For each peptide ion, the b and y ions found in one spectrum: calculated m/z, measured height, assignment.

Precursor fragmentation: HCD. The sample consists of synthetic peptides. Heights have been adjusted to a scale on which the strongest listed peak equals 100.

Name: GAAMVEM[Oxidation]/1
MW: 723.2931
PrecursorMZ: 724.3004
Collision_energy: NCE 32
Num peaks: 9
129.066 7 b2+
166.053 68 y1+
200.103 100 b3+
295.096 64 y2+
331.143 67 b4+
394.164 34 y3+
430.212 21 b5+
525.205 10 y4+
559.254 8 b6+

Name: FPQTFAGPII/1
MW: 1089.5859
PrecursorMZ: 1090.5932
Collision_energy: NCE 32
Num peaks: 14
245.128 26 b2+
342.239 38 y3+
373.187 42 b3+
399.260 25 y4+
470.297 9 y5+
474.235 100 b4+
617.366 10 y6+
621.303 33 b5+
692.340 52 b6+
718.413 7 y7+
749.362 24 b7+
846.414 7 b8+
943.525 13 y9+
959.499 18 b9+

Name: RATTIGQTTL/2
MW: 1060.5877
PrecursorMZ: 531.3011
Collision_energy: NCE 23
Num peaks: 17
132.102 18 y1+
233.150 84 y2+
272.166 2 b5++
300.677 2 b6++
334.197 30 y3+
364.706 11 b7++
415.230 32 b8++
430.241 9 b4+
465.754 16 b9++
519.277 11 y5+
543.325 66 b5+
600.346 16 b6+
632.361 5 y6+
728.405 91 b7+
733.409 2 y7+
829.453 100 b8+
930.500 30 b9+

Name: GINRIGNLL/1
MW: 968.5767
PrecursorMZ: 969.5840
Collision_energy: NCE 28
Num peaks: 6
285.156 21 b3+
441.257 100 b4+
554.341 29 b5+
685.436 24 y6+
725.405 38 b7+
838.489 76 b8+